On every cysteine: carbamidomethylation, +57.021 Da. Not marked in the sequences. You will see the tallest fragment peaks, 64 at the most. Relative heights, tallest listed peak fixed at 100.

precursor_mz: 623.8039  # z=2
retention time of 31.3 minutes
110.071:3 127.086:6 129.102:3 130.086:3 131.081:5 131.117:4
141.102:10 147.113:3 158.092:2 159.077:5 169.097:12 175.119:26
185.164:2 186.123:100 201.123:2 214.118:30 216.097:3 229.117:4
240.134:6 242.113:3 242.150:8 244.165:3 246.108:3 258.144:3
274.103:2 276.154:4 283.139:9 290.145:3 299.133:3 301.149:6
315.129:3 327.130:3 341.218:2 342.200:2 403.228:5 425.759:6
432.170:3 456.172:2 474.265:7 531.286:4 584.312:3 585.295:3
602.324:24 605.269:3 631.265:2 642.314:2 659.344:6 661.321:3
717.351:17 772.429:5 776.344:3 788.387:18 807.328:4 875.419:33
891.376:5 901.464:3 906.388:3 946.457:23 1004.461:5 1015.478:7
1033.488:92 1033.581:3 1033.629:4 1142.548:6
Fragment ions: 186.123 a2, 1033.488 y10, 875.419 y8, 214.118 b2, 175.119 y1, 602.324 y5, 946.457 y9, 788.387 y7, 717.351 y6, 283.139 b3-H2O, 474.265 y4, 1015.478 y10-H2O, 240.134 internal-VSA-H2O, 301.149 b3, 131.081 internal-SA-CO, 159.077 internal-SA, 403.228 y3, 229.117 internal-LD, 290.145 y2, 258.144 internal-VSA, 585.295 y5-NH3, 246.108 internal-SAS, 584.312 y5-H2O, 315.129 internal-ADQ, 201.123 internal-LD-CO, 274.103 internal-SAD, 158.092 y1-NH3
Likeliest peptide: NVSASADQALDR
Match probability: 99%
Alternatives: n/a
Mods: none
Calculated mass: 1245.5949 Da
Organism: Homo sapiens
Neutral mass: 1245.593 Da

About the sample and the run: Sample organism: Homo sapiens. Recorded for this sample: clinical group: histologically normal; time: adult; material: B cells; extract: basic reversed-phase peptide fractionation; method: basic reversed-phase fractionation, LTQ Orbitrap Elite; fraction: 14. Fragmentation = HCD.